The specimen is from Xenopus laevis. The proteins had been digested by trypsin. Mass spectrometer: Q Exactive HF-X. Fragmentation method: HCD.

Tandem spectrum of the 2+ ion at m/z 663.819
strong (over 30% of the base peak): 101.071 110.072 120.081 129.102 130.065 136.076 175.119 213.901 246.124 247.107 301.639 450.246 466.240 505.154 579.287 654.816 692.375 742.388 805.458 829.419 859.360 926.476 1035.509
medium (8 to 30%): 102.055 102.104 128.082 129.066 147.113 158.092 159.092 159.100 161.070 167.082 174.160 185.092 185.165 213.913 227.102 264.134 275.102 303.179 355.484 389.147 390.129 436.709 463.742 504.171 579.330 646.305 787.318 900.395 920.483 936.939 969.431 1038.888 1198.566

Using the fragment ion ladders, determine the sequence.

The precursor at m/z 663.819, charge 2+, has a neutral mass of 1325.623 Da.

y series from the C-terminal end, starting value H2O + H+ (19.018):
y1 175.119: +156.101 = R
y3 450.246: +275.127 = perhaps F + Q, or K + M(+15.99) (order unknown)
y4 579.287: +129.041 = E
y5 692.375: +113.088 = L/I
y6 805.458: +113.083 = L/I
y7 920.483: +115.025 = D
y8 1035.509: +115.026 = D
y9 1198.566: +163.057 = Y
MH+ minus the last y ion: 128.06 = Q

From these steps alone: QYDDLLE[gap 275.127]R. L stands for leucine or isoleucine, which have the same mass.

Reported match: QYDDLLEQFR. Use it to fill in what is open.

QF weighs 275.127, for the gap of 275.127.
Peptide mass: 1325.625 Da (calculated).

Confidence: 0.99
Peak identities:
mz,ion
101.071,a1
102.055,Imm-E
120.081,Imm-F
136.076,Imm-Y
158.092,y1-NH3
175.119,y1
264.134,a2
275.102,b2-NH3
389.147,b3-H2O
390.129,b3-NH3
450.246,y3
504.171,b4-H2O
505.154,b4-NH3
579.287,y4
654.816,prec-H2O++
692.375,y5
805.458,y6
920.483,y7
1035.509,y8
1198.566,y9